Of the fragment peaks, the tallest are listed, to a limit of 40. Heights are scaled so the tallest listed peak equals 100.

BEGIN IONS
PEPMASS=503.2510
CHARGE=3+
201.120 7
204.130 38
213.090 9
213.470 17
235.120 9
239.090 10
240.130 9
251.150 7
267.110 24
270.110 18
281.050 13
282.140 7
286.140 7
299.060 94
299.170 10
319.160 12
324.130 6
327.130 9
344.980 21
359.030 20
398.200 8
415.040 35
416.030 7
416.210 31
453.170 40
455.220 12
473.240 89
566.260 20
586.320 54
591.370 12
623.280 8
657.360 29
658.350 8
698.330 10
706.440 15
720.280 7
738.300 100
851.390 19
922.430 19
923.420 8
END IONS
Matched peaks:
ion	m/z
y3 +DGK	319.160
y4 +P	416.210
y5 +G	473.240
y6 +L	586.320
y7 +A	657.360
b2 +HE	267.110
b3 +G	324.130
b4 +E	453.170
b5 +I	566.260
b6 +G	623.280
b7 +D	738.300
b8 +L	851.390
b9 +A	922.430
y4-H2O	398.200
y5-H2O	455.220
GPD internal	270.110
IGD internal	286.140
GPDG internal	327.130
Sequence: HEGEIGDLALGPDGK [confident]
PTMs: none
Elemental formula: C64H102N18O24
Precursor mass error: -0.2 ppm
Bond coverage: 11 of 14
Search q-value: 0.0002
Neutral mass: 1506.731 Da
Termini: one end was not made by the enzyme
Order not fixed by the main ion series: H1-E2, D13-K15

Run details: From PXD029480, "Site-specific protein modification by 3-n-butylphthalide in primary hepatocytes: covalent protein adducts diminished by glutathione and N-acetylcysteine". The sample was sourced from Rattus norvegicus. Protein cleavage by trypsin. For these measurements the instrument was Q Exactive HF-X.